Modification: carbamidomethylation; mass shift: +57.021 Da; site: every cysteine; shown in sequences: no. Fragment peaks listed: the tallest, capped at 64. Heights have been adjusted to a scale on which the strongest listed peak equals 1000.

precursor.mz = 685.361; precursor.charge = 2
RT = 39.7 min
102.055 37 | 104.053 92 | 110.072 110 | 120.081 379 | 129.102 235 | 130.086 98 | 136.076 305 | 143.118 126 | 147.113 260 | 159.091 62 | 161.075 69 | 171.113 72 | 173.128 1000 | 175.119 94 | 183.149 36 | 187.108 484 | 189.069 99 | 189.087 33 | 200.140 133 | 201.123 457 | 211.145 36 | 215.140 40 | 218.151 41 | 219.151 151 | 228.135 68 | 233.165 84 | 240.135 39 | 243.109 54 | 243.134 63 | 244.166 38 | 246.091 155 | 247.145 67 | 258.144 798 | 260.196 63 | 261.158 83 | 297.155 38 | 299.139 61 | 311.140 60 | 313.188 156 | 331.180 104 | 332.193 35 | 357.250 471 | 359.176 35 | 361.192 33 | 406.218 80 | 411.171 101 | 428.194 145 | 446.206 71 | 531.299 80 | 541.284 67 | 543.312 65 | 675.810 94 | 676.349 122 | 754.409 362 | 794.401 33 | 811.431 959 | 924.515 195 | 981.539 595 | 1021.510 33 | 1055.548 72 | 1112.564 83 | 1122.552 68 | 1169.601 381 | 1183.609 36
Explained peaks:
ion	m/z
y1 +K	147.113
y2 +L	260.196
y3 +P	357.250
y5 +GE	543.312
y7 +PN	754.409
y8 +G	811.431
y8 2+	406.218
y9 +L	924.515
y10 +G	981.539
y12 +GM	1169.601
b2 +SL	201.123
b3 +G	258.144
b5 +MG	446.206
y1-H2O	129.102
y1-NH3	130.086
y8-NH3	794.401
b3-H2O	240.135
b5-H2O	428.194
b6-H2O	541.284
a2	173.128
prec-H2O 2+	676.349
int(LG-CO)	143.118
int(GM-CO)	161.075
int(LG)	171.113
int(PL-CO)	183.149
int(GM)	189.069
int(PL)	211.145
int(GLG)	228.135
int(GMG)	246.091
int(LGMG)	359.176
Imm-E	102.055
Imm-M	104.053
Sequence: SLGMGLGPNGEPLK
Confidence: 99%
Alternative assignments: nothing close
Modifications: none
Monoisotopic mass: 1368.7071 Da
Matched intensity: 69%
Bonds covered: 10 of 13
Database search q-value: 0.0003
Protein's organism: Psylliodes chrysocephalus

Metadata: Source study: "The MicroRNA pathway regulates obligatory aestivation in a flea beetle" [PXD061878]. Material from Psylliodes chrysocephalus was analysed. Proteins were cut into peptides with trypsin. The fragmentation method was HCD, and the measurements were made on Q Exactive.